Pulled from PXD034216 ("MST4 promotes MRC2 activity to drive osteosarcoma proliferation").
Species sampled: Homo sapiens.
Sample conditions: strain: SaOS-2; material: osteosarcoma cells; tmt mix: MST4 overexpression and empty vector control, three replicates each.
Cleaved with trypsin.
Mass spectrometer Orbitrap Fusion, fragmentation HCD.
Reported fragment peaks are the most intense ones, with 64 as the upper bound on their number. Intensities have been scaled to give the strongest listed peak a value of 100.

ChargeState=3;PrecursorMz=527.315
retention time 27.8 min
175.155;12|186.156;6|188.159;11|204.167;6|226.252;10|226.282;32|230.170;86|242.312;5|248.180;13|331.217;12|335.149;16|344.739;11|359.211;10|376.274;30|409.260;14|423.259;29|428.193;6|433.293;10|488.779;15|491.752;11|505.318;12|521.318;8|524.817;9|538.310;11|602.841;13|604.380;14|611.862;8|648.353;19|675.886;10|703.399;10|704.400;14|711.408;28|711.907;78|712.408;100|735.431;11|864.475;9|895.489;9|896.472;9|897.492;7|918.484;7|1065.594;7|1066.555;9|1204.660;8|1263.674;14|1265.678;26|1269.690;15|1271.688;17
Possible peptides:
- [TMT6plex]-EK[TMT6plex]EMVEK[TMT6plex], high
Modifications: a TMT 6/10/11-plex tag on the N-terminus, a TMT 6/10/11-plex tag on K2 and a TMT 6/10/11-plex tag on K7; Formula: C61[13C]12H125N12[15N]3O20S; Theoretical neutral mass: 1578.9260 Da; Matched intensity: 32%; Bonds covered: 6 of 6; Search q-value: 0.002; Source protein: Arginine/serine-rich coiled-coil protein 2 (RSRC2, Q7L4I2); Position in protein: 254-260; Protein's organism: Homo sapiens; Measured neutral mass: 1578.923 Da
Peak identities:
  376.274 y1+
  505.318 y2+
  604.380 y3+
  735.431 y4+
  864.475 y5+
  359.211 b1+
  423.259 b3++
  488.779 b4++
  538.310 b5++
  1204.660 b6+
  602.841 b6++
  331.217 a1+
  521.318 p-H2O+++
  230.170 tag ion